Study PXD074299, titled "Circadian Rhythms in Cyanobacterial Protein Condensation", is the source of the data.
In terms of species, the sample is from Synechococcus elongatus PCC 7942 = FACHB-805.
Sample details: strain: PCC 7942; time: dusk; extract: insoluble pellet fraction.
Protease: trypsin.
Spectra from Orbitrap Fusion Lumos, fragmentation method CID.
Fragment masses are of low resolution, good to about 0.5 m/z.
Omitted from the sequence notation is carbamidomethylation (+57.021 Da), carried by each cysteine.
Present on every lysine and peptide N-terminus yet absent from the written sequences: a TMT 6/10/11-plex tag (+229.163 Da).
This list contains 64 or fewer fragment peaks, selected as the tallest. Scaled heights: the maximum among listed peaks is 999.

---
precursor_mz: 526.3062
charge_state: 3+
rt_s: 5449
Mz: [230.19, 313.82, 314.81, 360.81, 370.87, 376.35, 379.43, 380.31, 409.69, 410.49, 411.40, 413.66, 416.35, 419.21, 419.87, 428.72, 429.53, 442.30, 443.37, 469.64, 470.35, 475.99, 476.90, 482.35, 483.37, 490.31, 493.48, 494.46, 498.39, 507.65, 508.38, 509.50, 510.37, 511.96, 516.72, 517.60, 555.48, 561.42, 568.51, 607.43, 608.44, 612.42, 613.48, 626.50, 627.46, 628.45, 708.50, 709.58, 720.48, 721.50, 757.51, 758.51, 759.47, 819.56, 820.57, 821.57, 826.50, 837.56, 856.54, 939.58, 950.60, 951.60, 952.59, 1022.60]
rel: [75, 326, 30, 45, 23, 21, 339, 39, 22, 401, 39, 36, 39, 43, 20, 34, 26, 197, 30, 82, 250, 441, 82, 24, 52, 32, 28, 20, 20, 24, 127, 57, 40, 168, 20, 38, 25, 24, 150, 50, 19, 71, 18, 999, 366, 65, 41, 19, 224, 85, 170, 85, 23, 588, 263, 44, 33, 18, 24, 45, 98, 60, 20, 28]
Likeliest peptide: FALFEQGLPLGR, fairly confident
Error: -0.5 ppm; Cleavages seen: 6 of 11; Protein match: ATP-binding protein (Synpcc7942_2550, Q31K39)
Peak assignments: 370.87 y7++; 442.30 y4; 443.37 y4 isotope; 483.37 b6++; 511.96 b7++; 555.48 y5; 561.42 b3; 568.51 b8++; 612.42 y6; 613.48 y6 isotope; 708.50 b4; 709.58 b4 isotope; 819.56 b5-H2O; 820.57 b5-H2O isotope; 837.56 b5; 1022.60 b7